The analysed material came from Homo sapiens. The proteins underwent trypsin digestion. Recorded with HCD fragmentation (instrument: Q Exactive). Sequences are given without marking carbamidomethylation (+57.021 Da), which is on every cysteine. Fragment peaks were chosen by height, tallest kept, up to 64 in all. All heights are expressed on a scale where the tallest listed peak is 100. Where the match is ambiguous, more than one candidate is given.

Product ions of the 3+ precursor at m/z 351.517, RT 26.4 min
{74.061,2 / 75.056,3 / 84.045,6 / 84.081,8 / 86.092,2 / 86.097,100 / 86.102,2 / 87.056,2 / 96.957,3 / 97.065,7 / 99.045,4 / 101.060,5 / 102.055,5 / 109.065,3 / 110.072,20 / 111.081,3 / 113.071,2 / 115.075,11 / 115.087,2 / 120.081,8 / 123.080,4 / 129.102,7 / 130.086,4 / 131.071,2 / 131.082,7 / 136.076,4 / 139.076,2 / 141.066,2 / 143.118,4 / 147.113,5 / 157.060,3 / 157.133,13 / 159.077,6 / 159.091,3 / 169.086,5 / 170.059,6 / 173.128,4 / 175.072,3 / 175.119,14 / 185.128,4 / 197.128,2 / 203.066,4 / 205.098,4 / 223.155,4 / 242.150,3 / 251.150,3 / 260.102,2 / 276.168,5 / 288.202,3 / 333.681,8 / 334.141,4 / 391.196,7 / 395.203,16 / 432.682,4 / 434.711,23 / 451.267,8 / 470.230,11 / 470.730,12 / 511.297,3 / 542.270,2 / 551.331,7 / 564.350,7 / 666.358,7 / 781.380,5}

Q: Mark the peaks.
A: y1 +K at 147.113, y1++ at 74.061, y4 +FRT at 551.331, y4++ at 276.168, y5 +D at 666.358, y5++ at 333.681, y6 +D at 781.380, y6++ at 391.196, y7++ +S at 434.711, y8++ +A at 470.230, b2 +LA at 185.128, y1-H2O at 129.102, y1-NH3 at 130.086, a2 at 157.133, internal AS-CO at 131.082, internal AS-H2O at 141.066, internal AS at 159.077, internal SD-CO at 175.072, internal SD at 203.066, Imm-K-NH3 at 84.081, Imm-L/I at 86.097, Imm-F at 120.081, y8++ M+1 at 470.730

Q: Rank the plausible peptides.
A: LASDDFRTK 0.99

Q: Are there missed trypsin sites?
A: Total missed: 1 (after R7).

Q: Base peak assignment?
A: It is Imm-L/I at m/z 86.097: the immonium ion of leucine or isoleucine.

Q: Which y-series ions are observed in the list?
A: y1, y4, y5, y6, y7 and y8.